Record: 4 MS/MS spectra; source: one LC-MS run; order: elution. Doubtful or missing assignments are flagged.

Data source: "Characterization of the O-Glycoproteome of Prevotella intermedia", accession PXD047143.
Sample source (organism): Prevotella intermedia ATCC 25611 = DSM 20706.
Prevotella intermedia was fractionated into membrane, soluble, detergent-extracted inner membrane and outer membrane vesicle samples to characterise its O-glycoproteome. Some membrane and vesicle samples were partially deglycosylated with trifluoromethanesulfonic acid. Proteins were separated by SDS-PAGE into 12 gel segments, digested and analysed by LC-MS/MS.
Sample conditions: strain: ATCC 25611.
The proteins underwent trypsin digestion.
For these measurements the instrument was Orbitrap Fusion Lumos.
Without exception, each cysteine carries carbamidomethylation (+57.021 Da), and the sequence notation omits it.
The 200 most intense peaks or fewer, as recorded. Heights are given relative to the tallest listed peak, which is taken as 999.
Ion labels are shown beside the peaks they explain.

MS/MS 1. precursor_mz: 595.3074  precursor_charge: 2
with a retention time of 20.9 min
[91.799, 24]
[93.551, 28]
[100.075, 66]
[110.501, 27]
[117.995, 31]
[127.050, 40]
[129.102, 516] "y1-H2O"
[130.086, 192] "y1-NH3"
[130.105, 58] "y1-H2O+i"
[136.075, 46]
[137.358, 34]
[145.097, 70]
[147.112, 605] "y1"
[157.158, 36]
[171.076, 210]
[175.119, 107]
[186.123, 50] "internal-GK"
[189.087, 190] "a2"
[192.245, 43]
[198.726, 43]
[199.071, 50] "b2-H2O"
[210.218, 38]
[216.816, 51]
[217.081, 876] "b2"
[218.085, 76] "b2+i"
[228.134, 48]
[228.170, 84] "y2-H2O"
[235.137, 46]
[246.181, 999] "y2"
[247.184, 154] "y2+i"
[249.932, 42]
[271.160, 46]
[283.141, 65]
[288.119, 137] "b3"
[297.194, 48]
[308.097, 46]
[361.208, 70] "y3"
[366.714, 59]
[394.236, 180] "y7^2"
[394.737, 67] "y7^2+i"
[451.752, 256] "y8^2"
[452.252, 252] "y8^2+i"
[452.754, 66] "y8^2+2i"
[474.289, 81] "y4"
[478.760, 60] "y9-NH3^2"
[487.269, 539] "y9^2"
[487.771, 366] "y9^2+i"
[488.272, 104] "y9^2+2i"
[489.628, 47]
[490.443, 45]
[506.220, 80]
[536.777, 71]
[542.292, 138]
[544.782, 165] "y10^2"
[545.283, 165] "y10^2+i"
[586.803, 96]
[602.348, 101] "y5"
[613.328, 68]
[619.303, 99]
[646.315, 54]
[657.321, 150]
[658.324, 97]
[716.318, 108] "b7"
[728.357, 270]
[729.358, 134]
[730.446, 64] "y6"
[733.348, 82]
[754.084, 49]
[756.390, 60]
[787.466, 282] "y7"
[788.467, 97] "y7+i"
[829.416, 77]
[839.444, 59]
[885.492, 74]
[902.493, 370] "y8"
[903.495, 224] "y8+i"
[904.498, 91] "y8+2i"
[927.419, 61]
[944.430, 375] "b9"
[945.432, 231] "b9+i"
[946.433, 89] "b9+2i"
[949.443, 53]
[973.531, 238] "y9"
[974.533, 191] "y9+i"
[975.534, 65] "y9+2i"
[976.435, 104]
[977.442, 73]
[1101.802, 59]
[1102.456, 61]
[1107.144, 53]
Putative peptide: TDAN[+0.9840]GKQIDVK [0.99]
Modified residues: deamidation on N4 | Precursor mass error: +1.4 ppm

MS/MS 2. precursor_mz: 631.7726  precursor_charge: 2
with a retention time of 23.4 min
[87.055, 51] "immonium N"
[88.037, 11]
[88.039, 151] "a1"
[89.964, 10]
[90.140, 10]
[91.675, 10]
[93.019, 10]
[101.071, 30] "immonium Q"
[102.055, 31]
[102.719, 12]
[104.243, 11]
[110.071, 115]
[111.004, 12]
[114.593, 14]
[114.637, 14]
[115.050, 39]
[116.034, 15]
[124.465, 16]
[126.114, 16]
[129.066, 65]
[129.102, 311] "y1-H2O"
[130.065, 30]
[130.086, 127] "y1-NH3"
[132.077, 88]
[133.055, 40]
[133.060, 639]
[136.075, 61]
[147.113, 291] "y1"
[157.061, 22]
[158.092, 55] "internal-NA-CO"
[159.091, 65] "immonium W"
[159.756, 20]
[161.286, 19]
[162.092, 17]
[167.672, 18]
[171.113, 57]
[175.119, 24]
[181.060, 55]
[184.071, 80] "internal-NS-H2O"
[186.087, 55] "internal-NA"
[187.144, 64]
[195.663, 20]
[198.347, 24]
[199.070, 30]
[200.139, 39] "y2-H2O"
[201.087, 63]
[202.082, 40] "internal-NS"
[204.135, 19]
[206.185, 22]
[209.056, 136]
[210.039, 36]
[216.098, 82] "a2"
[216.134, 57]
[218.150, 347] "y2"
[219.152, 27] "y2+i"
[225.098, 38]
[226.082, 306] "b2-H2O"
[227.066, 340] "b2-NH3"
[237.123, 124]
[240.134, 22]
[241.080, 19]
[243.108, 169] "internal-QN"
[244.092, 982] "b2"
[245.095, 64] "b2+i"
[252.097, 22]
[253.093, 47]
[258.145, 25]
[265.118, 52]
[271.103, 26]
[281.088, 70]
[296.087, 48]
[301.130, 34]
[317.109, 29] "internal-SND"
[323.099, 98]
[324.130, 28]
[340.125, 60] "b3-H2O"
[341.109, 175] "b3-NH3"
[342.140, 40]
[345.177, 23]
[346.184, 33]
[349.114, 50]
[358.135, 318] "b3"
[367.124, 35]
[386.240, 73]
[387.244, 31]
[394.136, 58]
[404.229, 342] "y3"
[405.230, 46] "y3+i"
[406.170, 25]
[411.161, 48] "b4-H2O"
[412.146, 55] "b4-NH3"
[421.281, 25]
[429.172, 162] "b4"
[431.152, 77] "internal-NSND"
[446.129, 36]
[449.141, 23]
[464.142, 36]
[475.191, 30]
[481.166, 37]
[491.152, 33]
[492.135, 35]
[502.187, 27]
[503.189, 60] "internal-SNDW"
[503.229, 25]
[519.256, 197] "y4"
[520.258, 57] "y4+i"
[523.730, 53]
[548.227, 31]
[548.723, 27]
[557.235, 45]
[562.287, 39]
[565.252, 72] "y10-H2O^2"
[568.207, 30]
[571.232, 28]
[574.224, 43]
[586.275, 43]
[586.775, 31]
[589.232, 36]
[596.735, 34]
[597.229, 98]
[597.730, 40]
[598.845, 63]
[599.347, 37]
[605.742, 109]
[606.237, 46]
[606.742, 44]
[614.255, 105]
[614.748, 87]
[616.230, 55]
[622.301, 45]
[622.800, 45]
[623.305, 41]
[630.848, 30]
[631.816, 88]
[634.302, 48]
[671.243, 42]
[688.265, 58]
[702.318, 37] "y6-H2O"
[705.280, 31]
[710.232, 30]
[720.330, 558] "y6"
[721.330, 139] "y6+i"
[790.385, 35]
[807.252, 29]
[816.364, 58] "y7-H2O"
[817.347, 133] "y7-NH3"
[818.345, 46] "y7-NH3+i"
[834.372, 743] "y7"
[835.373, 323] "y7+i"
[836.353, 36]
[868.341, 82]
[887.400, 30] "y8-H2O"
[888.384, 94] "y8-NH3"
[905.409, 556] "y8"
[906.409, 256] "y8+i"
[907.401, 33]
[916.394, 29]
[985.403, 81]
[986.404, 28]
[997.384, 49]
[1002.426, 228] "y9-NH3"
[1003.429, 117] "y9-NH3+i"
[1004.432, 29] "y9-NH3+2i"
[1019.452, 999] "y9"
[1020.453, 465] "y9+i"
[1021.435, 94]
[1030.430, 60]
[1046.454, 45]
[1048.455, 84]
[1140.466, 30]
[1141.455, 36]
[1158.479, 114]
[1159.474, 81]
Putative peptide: N[+0.9840]QNANSNDWAK [0.90] or NQ[+0.9840]NANSNDWAK [0.10]
Positional isomers that this scan does not fully resolve.
Modified residues: deamidation on N1 | Precursor mass error: -1.3 ppm

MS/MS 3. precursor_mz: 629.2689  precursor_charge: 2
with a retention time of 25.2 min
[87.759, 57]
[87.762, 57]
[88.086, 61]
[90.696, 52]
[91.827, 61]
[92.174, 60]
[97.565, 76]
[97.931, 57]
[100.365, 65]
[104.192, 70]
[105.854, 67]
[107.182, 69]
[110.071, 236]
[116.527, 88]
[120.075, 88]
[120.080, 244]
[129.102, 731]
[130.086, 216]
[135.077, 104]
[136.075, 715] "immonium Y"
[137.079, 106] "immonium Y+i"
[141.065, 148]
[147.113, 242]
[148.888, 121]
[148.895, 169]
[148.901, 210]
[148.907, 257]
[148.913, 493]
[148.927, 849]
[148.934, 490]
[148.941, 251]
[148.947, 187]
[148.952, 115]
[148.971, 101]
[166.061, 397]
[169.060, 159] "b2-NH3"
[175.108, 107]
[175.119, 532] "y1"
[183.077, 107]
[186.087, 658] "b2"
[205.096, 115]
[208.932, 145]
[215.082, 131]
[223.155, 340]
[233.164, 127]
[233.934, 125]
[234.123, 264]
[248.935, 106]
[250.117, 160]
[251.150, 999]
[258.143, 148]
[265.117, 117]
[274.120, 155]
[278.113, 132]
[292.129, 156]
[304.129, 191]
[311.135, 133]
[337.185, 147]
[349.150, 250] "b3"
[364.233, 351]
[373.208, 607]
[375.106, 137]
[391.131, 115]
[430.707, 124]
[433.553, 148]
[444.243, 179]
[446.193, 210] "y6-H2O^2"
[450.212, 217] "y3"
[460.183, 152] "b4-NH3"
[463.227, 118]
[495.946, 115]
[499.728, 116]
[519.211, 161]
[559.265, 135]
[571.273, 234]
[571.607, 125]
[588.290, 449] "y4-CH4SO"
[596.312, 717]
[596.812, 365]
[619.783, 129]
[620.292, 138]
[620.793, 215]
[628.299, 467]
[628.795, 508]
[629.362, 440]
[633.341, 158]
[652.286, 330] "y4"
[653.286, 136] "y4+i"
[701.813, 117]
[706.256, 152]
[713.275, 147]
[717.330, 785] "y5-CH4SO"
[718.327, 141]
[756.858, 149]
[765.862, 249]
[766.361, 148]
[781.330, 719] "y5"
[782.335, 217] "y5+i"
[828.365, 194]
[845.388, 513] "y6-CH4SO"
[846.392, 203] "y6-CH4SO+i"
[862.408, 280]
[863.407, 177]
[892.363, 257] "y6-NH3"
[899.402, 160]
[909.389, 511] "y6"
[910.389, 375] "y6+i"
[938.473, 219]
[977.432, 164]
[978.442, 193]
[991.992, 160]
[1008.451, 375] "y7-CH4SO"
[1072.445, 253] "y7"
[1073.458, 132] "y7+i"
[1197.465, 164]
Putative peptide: ANYQEW[+15.9949]QM[+15.9949]R [0.90]
Modified residues: oxidation on W6 and oxidation on M8 | Precursor mass error: -0.9 ppm

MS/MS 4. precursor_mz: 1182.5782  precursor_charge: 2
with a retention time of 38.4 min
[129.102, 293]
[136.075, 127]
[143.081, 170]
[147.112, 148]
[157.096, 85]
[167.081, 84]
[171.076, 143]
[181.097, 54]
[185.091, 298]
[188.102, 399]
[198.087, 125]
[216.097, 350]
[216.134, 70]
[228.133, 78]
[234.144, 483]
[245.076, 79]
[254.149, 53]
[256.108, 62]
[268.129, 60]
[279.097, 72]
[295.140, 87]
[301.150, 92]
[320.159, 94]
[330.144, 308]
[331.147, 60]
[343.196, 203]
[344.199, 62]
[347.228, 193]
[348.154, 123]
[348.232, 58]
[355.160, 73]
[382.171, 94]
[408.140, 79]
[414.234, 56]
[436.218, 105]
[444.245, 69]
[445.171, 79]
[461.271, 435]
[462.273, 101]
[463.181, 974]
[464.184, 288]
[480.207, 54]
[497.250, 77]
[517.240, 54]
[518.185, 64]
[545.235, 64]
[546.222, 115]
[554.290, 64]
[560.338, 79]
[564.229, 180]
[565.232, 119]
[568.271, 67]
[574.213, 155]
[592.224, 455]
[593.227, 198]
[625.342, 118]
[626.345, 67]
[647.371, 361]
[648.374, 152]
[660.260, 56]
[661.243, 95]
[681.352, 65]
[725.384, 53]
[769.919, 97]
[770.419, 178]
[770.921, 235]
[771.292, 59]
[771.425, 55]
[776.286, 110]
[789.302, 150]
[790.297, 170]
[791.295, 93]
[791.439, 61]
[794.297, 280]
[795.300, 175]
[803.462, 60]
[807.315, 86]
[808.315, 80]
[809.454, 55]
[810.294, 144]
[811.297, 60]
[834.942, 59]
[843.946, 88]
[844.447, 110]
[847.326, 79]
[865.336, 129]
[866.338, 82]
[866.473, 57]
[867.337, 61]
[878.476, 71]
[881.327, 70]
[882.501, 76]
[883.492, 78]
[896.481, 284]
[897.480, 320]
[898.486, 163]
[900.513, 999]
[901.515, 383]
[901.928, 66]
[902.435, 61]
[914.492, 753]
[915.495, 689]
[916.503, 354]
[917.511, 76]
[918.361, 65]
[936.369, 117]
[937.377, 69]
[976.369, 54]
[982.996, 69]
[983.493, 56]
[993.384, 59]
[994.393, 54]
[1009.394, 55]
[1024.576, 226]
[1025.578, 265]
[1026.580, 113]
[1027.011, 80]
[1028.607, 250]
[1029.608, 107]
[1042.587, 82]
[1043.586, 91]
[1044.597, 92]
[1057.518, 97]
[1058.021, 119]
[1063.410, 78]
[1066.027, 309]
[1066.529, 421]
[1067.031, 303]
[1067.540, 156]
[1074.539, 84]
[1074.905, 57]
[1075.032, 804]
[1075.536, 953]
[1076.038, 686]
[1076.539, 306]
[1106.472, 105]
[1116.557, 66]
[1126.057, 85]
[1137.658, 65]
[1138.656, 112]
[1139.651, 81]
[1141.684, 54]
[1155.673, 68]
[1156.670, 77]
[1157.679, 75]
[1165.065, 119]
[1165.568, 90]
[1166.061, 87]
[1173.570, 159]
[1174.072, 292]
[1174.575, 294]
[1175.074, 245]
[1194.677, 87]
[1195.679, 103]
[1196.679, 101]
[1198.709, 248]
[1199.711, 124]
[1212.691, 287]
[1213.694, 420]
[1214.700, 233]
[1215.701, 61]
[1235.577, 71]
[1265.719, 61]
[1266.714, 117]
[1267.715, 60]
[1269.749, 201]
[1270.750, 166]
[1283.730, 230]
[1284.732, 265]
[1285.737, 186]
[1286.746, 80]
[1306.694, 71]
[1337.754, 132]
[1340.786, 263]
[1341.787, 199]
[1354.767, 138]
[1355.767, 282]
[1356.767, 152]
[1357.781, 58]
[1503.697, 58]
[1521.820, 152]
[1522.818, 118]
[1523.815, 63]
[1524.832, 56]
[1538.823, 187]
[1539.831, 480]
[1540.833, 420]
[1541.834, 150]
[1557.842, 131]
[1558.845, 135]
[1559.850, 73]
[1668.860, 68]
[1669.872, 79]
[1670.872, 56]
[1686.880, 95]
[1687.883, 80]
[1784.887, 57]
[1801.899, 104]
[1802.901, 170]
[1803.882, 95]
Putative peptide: unknown